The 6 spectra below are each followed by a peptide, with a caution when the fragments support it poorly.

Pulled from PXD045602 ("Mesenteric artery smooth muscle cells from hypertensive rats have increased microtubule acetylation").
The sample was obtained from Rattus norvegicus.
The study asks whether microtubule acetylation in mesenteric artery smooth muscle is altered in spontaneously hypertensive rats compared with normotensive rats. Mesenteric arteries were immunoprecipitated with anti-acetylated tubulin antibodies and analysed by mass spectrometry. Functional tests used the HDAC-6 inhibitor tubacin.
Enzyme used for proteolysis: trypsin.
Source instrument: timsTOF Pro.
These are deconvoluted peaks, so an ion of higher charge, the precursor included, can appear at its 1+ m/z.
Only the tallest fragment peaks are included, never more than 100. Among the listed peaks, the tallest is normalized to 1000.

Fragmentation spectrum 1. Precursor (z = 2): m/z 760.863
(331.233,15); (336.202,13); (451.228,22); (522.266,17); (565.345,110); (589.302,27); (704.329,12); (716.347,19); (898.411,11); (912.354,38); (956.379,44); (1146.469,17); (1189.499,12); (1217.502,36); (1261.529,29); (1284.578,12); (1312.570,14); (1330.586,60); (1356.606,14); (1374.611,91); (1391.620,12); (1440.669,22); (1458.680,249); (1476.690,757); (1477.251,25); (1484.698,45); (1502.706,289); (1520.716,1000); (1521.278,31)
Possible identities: none found

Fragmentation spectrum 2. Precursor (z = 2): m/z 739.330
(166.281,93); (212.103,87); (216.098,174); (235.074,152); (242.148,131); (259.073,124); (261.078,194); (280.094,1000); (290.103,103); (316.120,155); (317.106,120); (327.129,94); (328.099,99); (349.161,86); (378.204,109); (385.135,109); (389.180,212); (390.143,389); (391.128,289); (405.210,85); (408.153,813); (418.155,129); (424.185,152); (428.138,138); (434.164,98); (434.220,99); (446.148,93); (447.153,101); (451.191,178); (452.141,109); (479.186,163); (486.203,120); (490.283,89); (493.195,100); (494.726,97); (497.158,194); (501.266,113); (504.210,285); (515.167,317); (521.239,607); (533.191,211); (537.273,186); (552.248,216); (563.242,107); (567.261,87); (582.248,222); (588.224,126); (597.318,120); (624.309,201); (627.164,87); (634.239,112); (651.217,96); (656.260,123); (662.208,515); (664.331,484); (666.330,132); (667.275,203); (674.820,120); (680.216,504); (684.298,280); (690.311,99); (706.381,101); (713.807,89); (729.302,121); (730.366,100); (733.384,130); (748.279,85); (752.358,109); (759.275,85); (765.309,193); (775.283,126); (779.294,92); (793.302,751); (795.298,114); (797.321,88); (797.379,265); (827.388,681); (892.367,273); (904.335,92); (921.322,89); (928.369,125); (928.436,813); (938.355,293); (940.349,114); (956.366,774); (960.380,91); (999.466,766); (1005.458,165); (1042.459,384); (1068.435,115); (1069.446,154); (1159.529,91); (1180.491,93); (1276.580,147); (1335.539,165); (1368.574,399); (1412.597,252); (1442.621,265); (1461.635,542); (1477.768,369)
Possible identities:
1) SNNYATYYAD(-h2o)SVK (0.50)
2) SNNYATYYADS(-h2o)VK (0.35)
Too few site-determining ions to place the modification firmly.
What each peak is, assuming the first: y(8) (928.436); y(9) (999.466); y(7) (827.388); y(6) (664.331); b(5)-NH3 (533.191); a(4) (451.191); b(4) (479.186); b(3) (316.120); y(11) (1276.580); y(5) (501.266); b(6)-NH3 (634.239); b(8)-NH3 (960.380)

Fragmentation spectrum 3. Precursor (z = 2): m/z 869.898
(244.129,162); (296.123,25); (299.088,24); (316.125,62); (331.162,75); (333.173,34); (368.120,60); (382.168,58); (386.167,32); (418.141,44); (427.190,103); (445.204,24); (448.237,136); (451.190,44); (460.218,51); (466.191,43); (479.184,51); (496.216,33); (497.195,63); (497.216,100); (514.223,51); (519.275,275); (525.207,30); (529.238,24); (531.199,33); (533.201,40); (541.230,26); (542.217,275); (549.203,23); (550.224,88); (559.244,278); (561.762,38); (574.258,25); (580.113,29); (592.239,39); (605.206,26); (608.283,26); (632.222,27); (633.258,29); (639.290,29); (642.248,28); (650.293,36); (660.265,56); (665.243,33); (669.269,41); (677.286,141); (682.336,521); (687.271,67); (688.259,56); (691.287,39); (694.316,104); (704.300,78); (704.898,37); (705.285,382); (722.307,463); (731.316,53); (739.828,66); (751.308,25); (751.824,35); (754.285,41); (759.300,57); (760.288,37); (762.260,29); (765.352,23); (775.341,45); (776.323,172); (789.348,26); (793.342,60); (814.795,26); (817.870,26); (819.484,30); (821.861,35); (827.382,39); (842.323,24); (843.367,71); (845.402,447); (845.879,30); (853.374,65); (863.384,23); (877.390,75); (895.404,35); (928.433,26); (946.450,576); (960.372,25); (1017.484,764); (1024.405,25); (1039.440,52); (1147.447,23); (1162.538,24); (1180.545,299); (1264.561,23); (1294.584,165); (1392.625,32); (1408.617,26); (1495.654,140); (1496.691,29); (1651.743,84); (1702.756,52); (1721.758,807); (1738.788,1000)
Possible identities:
1) SK(fo)SNNYATYYADSVK (0.90)
Mods: formylation on K2; Elemental formula: C76H111N19O28; Residues whose order the peaks leave open: D12-K15
What each peak is: precursor (1738.788); y(9) (1017.484); y(8) (946.450); y(6) (682.336); b(6) (722.307); y(7) (845.402); b(6)-NH3 (705.285); y(10) (1180.545); b(5) (559.244); y(5) (519.275); b(5)-NH3 (542.217); b(7)-NH3 (776.323); y(11) (1294.584); b(2) (244.129); y(13) (1495.654); y(4) (448.237); a(6) (694.316); b(4)-H2O (427.190); y(14) (1651.743); b(6)-H2O (704.300); b(3) (331.162); y(13)-NH3^2+ (739.828); internal SNN (316.125); b(7) (793.342); b(9)-H2O (1039.440); internal SNNY (479.184); b(7)-H2O (775.341); y(7)-H2O (827.382); y(11)-NH3^2+ (639.290); y(8)-H2O (928.433); y(14)-NH3^2+ (817.870); b(5)-H2O (541.230); y(12) (1408.617); b(9)^2+ (529.238); y(10)-H2O (1162.538); b(4) (445.204); a(7) (765.352)

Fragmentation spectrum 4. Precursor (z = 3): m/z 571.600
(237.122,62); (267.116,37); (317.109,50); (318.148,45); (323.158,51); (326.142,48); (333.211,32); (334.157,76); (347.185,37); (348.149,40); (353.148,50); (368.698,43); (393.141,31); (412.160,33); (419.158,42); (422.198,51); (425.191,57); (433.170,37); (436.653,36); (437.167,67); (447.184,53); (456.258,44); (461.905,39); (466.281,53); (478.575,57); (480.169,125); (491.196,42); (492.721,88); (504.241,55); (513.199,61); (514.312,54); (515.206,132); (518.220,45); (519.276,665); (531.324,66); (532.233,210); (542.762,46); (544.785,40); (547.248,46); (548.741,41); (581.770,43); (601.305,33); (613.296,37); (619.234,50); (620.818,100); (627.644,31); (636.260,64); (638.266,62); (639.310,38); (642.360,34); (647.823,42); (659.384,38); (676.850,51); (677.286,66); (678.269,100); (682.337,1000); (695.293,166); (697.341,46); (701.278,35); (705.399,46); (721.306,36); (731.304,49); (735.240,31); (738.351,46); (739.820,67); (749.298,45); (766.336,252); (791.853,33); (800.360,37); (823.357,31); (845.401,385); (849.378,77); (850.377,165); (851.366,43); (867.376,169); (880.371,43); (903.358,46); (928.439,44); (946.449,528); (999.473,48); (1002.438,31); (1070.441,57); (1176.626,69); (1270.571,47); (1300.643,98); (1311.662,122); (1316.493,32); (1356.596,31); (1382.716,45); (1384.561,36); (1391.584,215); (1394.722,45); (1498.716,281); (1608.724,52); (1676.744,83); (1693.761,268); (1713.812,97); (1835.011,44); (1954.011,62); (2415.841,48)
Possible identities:
1) SKSDNYATYYADSVK as its M+1 isotope (0.99)
Mods: none; Elemental formula: C75H110N18O28; Residues whose order the peaks leave open: S1-N5, A11-D12, S13-K15
What each peak is: y(6) (682.337); y(5) (519.276); y(8) (946.449); y(7) (845.401); b(7) (766.336); y(12)-H2O (1391.584); b(5) (532.233); b(8) (867.376); b(6) (695.293); b(8)-H2O iso1 (850.377); b(5)-NH3 (515.206); internal SDNY (480.169); b(6)-NH3 (678.269); b(8)-H2O (849.378); y(13)-H2O^2+ (739.820); internal YADS (437.167); b(6)-H2O (677.286); internal YYAD (513.199); b(8)-H2O^2+ (425.191); a(5) (504.241); internal SDN (317.109); y(9)-H2O (999.473); b(7)-NH3 (749.298); y(8)-H2O (928.439); y(10)-H2O^2+ (581.770); b(6)^2+ (348.149); y(3) (333.211); internal DNY (393.141)

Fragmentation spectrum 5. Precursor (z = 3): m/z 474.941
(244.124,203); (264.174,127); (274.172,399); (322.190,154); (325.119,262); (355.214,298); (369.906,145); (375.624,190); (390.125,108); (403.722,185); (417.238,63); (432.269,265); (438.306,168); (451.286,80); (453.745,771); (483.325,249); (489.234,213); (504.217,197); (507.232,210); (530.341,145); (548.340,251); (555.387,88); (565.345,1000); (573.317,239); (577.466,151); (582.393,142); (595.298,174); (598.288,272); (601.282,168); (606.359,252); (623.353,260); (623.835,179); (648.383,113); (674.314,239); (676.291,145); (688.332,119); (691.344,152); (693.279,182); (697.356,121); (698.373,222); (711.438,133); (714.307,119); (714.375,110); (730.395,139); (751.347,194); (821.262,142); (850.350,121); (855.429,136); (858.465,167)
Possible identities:
1) KLQLVEM(ox)PLAHK (0.40)
What each peak is: y(5) (565.345); y(3) (355.214); b(4) (483.325); b(7) (858.465); b(5) (582.393); b(6) (711.438); y(6)-CH4SO (648.383)

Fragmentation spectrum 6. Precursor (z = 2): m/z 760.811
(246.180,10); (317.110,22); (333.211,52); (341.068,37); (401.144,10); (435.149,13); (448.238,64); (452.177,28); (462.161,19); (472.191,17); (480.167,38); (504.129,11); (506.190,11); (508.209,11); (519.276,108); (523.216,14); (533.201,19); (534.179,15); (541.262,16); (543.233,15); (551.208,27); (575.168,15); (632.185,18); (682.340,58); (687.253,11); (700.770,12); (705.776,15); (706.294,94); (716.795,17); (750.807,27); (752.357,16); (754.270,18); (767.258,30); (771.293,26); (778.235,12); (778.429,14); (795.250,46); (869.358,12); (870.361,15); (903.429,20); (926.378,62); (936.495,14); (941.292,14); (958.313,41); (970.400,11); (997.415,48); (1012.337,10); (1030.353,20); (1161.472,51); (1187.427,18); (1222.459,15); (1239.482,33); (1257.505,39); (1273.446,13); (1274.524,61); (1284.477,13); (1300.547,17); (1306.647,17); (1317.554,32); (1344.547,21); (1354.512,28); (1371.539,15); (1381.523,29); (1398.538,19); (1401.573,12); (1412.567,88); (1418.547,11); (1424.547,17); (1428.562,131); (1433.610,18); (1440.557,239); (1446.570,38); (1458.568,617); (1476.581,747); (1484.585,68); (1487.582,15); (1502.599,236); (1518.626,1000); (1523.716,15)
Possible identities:
1) SDNYATYYADSVK, carrying an aluminium ion in place of three protons (+23.958 Da) at an undetermined site (0.40)
What each peak is: y(6) (706.294); y(3) (333.211); b(4) (480.167); a(4) (452.177); b(5) (551.208); b(3) (317.110); b(4)-H2O (462.161); b(5)-H2O (533.201); y(11)-H2O (1300.547); y(4) (472.191); y(5) (543.233); b(5)-NH3 (534.179); y(7) (869.358); y(8) (970.400); y(2) (246.180)